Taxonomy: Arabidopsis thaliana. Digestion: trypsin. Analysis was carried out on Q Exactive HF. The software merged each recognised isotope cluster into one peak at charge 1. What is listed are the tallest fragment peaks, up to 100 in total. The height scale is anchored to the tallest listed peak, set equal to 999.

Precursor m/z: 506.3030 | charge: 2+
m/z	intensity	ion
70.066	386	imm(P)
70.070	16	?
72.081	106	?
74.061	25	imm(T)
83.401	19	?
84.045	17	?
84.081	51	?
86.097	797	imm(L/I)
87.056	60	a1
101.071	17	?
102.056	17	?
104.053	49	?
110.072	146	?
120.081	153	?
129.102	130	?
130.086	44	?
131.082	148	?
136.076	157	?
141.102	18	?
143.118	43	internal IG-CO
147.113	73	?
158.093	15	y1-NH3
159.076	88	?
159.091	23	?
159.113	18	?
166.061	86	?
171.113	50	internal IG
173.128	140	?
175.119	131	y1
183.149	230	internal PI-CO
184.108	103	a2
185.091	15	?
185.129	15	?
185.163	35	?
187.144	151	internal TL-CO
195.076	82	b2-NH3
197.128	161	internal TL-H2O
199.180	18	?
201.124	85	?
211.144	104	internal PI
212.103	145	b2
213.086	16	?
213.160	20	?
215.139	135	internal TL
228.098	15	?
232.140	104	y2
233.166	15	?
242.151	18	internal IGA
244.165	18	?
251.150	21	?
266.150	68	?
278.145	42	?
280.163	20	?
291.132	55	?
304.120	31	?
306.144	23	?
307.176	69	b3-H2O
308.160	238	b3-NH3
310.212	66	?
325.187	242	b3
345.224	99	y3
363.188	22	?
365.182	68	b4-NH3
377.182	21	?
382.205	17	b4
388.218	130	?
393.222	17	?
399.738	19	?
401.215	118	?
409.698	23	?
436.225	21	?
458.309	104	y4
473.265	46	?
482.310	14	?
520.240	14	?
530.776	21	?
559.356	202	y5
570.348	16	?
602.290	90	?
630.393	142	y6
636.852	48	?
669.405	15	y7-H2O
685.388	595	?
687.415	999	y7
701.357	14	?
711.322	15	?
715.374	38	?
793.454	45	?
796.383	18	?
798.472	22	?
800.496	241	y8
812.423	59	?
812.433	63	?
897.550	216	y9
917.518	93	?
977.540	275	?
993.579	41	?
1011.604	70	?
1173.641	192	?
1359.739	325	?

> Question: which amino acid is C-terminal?
R (arginine).

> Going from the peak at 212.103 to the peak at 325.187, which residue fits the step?
The gap amounts to 113.084; the matching residue is leucine or isoleucine (L/I) at residue mass 113.084.

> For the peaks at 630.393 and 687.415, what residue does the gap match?
A residue mass of 57.021, that of glycine (G), matches the observed gap of 57.022.

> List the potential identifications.
* NPIGATLIGR | high

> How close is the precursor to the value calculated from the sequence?
theoretical_mz=506.3009; error=+4.1 ppm.